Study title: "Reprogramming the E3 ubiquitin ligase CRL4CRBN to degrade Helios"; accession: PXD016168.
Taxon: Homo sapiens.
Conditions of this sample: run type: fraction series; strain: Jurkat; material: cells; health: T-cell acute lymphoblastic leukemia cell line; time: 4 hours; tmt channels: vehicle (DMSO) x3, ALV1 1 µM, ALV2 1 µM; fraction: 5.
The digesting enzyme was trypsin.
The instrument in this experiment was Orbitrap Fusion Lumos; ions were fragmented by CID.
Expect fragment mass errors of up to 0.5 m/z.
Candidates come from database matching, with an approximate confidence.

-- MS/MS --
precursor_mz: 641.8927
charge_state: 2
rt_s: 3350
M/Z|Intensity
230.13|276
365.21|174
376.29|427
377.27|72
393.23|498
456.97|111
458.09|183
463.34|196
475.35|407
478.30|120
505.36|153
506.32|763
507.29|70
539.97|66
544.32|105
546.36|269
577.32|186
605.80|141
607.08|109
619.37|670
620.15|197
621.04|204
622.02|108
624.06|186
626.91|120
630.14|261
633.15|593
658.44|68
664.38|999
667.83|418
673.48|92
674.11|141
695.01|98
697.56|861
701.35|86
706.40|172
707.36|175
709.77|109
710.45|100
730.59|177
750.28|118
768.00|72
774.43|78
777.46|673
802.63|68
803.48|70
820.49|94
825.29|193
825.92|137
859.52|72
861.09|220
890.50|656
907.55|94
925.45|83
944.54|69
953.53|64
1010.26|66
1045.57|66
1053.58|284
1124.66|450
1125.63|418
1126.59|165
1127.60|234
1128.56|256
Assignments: 376.29: y1 +K(+229.16), 463.34: y2 +S, 577.32: y3 +N, 664.38: y4 +S, 777.46: y5 +I, 890.50: y6 +L, 393.23: b1 +(+229.16)-Y, 506.32: b2 +L, 619.37: b3 +I, 706.40: b4 +S, 820.49: b5 +N, 907.55: b6 +S, 802.63: b5-H2O, 803.48: b5-NH3, 365.21: a1, 478.30: a2, 633.15: precursor-H2O²⁺, 377.27: y1+i, 507.29: b2+i
ID: (+229.16)-YLISNSK(+229.16)
P(correct): 0.99
Alternative assignments: none
Modified residues: a TMT 6/10/11-plex tag on the N-terminus and a TMT 6/10/11-plex tag on K7; Molecular formula: C53[13C]8H101N11[15N]2O16; Theoretical neutral mass: 1281.7698 Da; Mass error: +0.8 ppm; Explained intensity: 44%; Bond coverage: 6 of 6; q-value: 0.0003; Protein: DDB1- and CUL4-associated factor 11 (DCAF11, Q8TEB1); Organism: Homo sapiens; Measured neutral mass: 1281.771 Da